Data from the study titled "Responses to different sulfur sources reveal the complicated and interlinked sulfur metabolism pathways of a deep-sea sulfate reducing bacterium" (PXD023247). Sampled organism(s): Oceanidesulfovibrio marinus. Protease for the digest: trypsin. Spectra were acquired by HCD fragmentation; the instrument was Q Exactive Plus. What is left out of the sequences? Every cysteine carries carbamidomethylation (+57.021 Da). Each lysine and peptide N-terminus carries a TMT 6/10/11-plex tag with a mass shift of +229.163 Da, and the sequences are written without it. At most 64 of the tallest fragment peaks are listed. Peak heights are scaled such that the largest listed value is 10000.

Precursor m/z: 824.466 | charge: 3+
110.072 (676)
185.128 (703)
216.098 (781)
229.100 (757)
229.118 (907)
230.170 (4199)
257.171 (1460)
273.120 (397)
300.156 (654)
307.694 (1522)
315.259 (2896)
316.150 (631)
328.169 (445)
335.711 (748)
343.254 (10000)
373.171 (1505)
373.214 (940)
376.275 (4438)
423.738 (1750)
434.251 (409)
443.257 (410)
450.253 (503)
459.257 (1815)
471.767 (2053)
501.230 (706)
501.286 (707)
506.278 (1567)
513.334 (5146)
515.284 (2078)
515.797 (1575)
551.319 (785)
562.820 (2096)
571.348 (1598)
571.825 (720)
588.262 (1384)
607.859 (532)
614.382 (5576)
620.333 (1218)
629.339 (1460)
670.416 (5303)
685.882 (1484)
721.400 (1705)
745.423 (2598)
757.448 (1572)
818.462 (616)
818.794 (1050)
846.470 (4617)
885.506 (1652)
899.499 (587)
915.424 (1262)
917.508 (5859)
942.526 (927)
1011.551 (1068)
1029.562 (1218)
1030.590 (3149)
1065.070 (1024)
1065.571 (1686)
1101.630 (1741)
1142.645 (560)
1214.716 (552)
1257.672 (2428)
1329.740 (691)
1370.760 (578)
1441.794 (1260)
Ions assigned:
y1	376.275
y2	513.334
y2²⁺	257.171
y3	614.382
y3²⁺	307.694
y4	745.423
y4²⁺	373.214
y5	846.470
y5²⁺	423.738
y6	917.508
y6²⁺	459.257
y7	1030.590
y7²⁺	515.797
y8	1101.630
y8²⁺	551.319
y9	1214.716
y9²⁺	607.859
y10	1329.740
y18²⁺	1065.070
b1	343.254
b3	571.348
b4	670.416
b5	757.448
b6	885.506
b7	942.526
b8	1029.562
b9	1142.645
b10	1257.672
b11	1370.760
b12	1441.794
y6-H2O	899.499
y6-H2O²⁺	450.253
b8-H2O	1011.551
a1	315.259
prec-H2O³⁺	818.462
prec-NH3³⁺	818.794
LA internal	185.128
SQ internal	216.098
PM internal	229.100
ID internal	229.118
SQG internal	273.120
DLA internal	300.156
SID internal	316.150
PMV internal	328.169
GSID internal	373.171
imm(H)	110.072
tag ion	230.170
y18²⁺ iso1	1065.571
What it could be:
- IPMVSQGSIDLAIATMTHK [0.99]
Chemical formula: C103[13C]8H189N25[15N]2O31S2 | Explained intensity: 82% | Cleavages seen: 17 of 18 | Species: Oceanidesulfovibrio marinus | Residues the ladder does not order: P2-M3